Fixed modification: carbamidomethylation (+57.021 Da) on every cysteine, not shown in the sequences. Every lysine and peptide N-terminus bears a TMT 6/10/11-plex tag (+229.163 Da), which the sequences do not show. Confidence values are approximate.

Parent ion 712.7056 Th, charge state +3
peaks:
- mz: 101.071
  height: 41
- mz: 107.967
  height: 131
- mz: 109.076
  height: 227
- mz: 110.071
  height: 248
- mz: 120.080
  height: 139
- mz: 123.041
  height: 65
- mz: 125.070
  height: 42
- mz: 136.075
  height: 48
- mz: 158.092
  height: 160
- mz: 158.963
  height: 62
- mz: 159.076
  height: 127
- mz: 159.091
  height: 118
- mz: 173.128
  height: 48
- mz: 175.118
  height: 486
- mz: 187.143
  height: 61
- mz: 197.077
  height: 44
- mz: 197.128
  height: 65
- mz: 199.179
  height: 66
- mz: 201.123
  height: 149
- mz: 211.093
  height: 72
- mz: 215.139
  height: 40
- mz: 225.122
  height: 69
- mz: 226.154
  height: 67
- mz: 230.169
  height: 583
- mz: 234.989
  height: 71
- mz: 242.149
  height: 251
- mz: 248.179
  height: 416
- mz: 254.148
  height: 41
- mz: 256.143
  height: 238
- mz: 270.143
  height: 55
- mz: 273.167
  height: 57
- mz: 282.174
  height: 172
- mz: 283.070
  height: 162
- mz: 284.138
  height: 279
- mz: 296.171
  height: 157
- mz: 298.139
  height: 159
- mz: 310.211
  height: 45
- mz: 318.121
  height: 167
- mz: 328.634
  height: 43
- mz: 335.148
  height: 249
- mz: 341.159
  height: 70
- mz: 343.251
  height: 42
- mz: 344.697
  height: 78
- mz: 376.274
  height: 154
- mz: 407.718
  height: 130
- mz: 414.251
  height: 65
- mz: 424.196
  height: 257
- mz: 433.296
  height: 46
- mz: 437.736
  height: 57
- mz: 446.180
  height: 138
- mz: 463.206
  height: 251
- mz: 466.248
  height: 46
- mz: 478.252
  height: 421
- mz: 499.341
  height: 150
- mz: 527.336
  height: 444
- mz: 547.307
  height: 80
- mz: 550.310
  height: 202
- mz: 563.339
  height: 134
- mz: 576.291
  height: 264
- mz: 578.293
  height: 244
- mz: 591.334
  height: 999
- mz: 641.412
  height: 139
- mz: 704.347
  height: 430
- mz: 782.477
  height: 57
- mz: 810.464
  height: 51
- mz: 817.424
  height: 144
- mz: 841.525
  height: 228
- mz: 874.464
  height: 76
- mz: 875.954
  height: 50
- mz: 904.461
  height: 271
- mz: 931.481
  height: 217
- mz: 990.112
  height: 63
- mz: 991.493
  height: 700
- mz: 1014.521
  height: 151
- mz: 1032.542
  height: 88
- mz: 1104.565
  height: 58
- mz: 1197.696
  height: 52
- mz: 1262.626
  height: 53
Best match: M(+15.99)TLPWGTLSSLQLQCR, 99%
PTMs: oxidation on M1
Mass error: -5.6 ppm
Explained intensity: 62%
Source protein: Lysine-specific demethylase 9 (Rsbn1, Q80T69)
Residues: 506-521
Order not shown by the fragments: M1-T2, P4-W5, T7-L8
Matched peaks: 101.071: Imm-Q | 158.092: y1-17 | 159.076: int. GT | 159.091: Imm-W | 173.128: int. LS-28 | 175.118: y1 | 187.143: int. TL-28 | 197.128: int. TL-18 | 201.123: int. LS | 215.139: int. TL | 230.169: tag ion | 242.149: int. LQ | 256.143: int. PW-28 | 284.138: int. PW | 318.121: y2-17 | 335.148: y2 | 341.159: int. PWG | 414.251: b2-64 | 446.180: y3-17 | 463.206: y3 | 478.252: b2 | 527.336: b3-64 | 563.339: a3 | 576.291: y4 | 591.334: b3 | 704.347: y5 | 810.464: b5-64 | 817.424: y6 | 874.464: b5 | 904.461: y7 | 931.481: b6 | 991.493: y8 | 1014.521: b7-18

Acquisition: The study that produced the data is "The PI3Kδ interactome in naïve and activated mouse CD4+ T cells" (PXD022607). The sample comes from Mus musculus. Conditions of this sample: material: CD4+ T cell blasts; extract: streptavidin affinity purification; mixed: p110δ-AviTag vs control pull-down, unstimulated vs TCR-stimulated. The peptides come from proteins digested with trypsin. The fragmentation method was HCD, and the measurements were made on Q Exactive Plus.